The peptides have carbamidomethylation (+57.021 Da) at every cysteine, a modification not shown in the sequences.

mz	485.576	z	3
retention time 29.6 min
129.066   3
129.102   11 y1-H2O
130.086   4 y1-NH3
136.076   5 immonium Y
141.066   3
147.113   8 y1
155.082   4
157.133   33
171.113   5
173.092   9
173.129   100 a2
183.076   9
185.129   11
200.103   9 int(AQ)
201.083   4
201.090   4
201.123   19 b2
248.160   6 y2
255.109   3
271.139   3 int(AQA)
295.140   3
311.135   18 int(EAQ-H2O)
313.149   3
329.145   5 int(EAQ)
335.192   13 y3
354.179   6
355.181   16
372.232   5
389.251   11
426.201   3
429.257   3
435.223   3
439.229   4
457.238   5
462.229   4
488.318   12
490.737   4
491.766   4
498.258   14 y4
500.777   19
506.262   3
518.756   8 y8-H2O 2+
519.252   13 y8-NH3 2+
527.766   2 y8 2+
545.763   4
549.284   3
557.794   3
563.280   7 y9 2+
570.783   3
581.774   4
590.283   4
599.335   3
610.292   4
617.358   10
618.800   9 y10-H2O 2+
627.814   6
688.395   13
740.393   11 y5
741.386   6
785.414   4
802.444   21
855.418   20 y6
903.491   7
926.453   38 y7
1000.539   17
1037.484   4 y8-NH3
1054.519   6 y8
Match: SLEAQADK(+114.04)YSTK
Match confidence: confident
Theoretical neutral mass: 1453.7049 Da; Explained intensity: 52%; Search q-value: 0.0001; Species: Mus musculus; Measured neutral mass: 1453.706 Da; Order not fixed by the main ion series: S1-L2

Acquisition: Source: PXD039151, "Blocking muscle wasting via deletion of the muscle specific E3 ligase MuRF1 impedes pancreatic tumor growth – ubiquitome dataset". The sample was sourced from Mus musculus. The sample: material: tibialis anterior muscle (pooled); extract: diGly (K-ε-GG) ubiquitin remnant peptide enrichment. Enzyme used for proteolysis: trypsin. MS2 spectra: HCD, acquired on Orbitrap Fusion Lumos.